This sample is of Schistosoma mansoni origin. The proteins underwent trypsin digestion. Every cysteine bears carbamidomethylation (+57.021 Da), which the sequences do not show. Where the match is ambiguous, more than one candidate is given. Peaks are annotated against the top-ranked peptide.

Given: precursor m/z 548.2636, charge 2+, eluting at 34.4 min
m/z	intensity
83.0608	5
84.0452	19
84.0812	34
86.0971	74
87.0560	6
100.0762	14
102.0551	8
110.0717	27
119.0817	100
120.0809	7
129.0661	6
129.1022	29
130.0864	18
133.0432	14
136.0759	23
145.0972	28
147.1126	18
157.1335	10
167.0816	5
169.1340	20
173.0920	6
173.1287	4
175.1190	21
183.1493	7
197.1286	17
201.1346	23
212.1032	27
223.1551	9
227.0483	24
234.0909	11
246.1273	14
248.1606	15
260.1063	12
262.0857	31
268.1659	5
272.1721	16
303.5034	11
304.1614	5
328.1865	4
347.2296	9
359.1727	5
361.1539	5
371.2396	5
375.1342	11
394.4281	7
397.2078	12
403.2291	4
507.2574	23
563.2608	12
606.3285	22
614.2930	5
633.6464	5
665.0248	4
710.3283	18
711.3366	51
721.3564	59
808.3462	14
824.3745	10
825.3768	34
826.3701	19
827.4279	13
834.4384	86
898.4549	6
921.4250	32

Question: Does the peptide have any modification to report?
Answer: None.

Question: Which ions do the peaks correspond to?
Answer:
y1 147.1126
y2 248.1606
y3 347.2296
y4 507.2574
y5 606.3285
y6 721.3564
y7 834.4384
b2 262.0857
y1-H2O 129.1022
y1-NH3 130.0864
a2 234.0909
int LDV 328.1865
int VCV 359.1727
int CVT 361.1539
int DVC 375.1342
immonium K-NH3 84.0812
immonium L/I 86.0971
immonium C(cam) 133.0432

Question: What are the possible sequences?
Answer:
  TCLDVCVTK [very high]

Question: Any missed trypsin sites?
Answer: No missed cleavages.